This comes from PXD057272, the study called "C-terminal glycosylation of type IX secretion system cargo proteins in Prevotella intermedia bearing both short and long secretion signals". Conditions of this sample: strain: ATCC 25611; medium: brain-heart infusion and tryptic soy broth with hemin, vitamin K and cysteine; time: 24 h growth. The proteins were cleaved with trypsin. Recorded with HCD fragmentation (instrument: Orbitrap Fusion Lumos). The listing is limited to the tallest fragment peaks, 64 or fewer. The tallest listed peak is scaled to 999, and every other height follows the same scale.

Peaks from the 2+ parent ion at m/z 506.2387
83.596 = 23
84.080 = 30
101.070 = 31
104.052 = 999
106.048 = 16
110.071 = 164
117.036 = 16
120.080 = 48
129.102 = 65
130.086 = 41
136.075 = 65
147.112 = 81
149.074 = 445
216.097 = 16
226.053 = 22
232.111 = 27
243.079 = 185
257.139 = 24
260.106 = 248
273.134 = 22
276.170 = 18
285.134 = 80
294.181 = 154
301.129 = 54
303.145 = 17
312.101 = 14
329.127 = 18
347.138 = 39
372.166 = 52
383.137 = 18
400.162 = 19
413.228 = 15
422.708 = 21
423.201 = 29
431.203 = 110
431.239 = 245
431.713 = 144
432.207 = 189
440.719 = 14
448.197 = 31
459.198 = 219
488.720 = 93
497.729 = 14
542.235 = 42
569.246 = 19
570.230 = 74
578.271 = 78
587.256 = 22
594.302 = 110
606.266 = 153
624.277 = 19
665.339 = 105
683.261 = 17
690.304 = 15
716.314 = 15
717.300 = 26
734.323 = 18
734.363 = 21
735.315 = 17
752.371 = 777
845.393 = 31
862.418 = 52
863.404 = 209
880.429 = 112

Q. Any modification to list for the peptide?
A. No, nothing to report.

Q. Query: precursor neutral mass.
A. 1010.463 Da; that is (m/z − 1.00728) times 2.

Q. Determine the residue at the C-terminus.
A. Lysine (K)

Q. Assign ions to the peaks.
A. K-NH3 immonium at 84.08, Q immonium at 101.07, M immonium at 104.05, H immonium at 110.07, F immonium at 120.08, y1-H2O at 129.10, y1-NH3 at 130.09, Y immonium at 136.08, y1 at 147.11, int(QS) at 216.10, a2 at 232.11, b2-NH3 at 243.08, int(HF-CO) at 257.14, b2 at 260.11, int(YH-CO) at 273.13, y2-H2O at 276.17, int(HF) at 285.13, y2 at 294.18, int(YH) at 301.13, b3-H2O at 329.13, b3 at 347.14, int(AYH) at 372.17, b4-H2O at 400.16, y3-H2O at 413.23, y3 at 431.24, y7-H2O(2+) at 431.71, y7-NH3(2+) at 432.21, y7(2+) at 440.72, int(YHF) at 448.20, int(SAYH) at 459.20, p-NH3(2+) at 497.73, y4 at 594.30, y5 at 665.34, y6-H2O at 734.36, y6 at 752.37, y7-H2O at 862.42, y7-NH3 at 863.40, y7 at 880.43

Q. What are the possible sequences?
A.
#1 MQSAYHFK (prob. 99%)

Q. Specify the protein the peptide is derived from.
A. Uncharacterized protein (CTI16_07380, A0AAJ3RNI1), residues 51 to 58 (other genes whose proteins hold it: 13).

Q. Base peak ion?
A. Assignment for m/z 104.052: M immonium, i.e. the immonium ion of methionine.